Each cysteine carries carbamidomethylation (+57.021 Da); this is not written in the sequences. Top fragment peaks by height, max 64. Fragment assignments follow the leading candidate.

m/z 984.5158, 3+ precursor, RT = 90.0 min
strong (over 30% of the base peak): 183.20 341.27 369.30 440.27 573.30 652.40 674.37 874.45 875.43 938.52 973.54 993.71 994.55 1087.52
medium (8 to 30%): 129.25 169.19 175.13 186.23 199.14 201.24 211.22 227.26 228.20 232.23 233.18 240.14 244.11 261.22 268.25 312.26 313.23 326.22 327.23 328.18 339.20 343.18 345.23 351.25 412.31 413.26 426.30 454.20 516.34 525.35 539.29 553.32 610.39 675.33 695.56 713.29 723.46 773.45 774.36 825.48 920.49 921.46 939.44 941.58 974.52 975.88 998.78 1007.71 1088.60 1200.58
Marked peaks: 874.45 = y8, 674.37 = y6, 1087.52 = y10, 938.52 = b9, 875.43 = y8 M+1, 973.54 = y9, 369.30 = y3, 573.30 = y5, 183.20 = a2, 652.40 = b6, 1007.71 = y19++, 773.45 = y7, 723.46 = b7, 454.20 = b4, 553.32 = b5, 426.30 = a4, 1088.60 = y10 M+1, 939.44 = b9 M+1, 268.25 = b3, 920.49 = b9-H2O, 232.23 = y2, 240.14 = a3, 974.52 = y9 M+1, 175.13 = y1, 525.35 = a5, 774.36 = y7 M+1, 1200.58 = y11, 351.25 = y3-H2O, 516.34 = y4, 211.22 = b2, 675.33 = y6 M+1
Possible peptides:
* LPGWVVASQPLGTTQDTLNVTVTGFHGR | 0.99
Formula: C132H207N37O40 | Theoretical neutral mass: 2950.5301 Da | Intensity explained: 56% | Backbone bonds with an ion: 18 of 27 | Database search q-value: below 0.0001 | Residues whose order the peaks leave open: L1-P2, S8-Q9, P10-T17

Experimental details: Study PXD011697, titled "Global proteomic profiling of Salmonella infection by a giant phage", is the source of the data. The analysed material came from Salmonella phage SPN3US. Sample details: material: cells; medium: M9CA medium with glucose. Proteolysis: trypsin. Measurements were performed with Orbitrap Fusion Lumos as the instrument. MS2 resolution: low (0.5 m/z tolerance).